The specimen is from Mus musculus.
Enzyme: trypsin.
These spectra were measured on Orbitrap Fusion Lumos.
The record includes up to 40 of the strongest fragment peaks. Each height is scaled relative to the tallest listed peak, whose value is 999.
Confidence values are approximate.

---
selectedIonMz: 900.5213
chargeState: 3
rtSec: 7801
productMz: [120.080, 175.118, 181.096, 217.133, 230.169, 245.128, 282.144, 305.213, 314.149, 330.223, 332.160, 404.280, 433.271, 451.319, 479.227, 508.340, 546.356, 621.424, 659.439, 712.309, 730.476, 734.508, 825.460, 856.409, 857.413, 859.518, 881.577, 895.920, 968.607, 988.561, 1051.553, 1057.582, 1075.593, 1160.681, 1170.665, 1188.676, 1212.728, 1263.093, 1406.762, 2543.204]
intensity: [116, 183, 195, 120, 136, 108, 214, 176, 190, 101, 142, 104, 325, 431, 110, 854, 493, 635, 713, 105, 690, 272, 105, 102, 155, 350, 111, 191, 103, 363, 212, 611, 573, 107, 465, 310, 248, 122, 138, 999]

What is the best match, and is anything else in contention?
  (tmtpro)-QLLAEESLPTTPFSFILGK(tmtpro), probability 0.99

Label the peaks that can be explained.
y1 451.319, y2 508.340, y3 621.424, y4 734.508, y5 881.577, y6 968.607, y8 1212.728, b1 433.271, b2 546.356, b3 659.439, b4 730.476, b5 859.518, b6 988.561, b7 1075.593, b8 1188.676, b7-H2O 1057.582, b8-H2O 1170.665, a8 1160.681, internal PF-CO 217.133, internal PF 245.128, internal PFS-H2O 314.149, internal PFS 332.160, internal PFSF 479.227, imm F 120.080, intact tag 305.213

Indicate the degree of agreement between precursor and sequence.
The theoretical m/z is 900.5220, which gives an error of -0.8 ppm.

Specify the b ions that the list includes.
b1, b2, b3, b4, b5, b6, b7 and b8.

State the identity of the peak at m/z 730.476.
The annotation at m/z 730.476 is b4, which stands for the first 4 residues (QLLA), charge 1+.

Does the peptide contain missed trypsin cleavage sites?
Zero.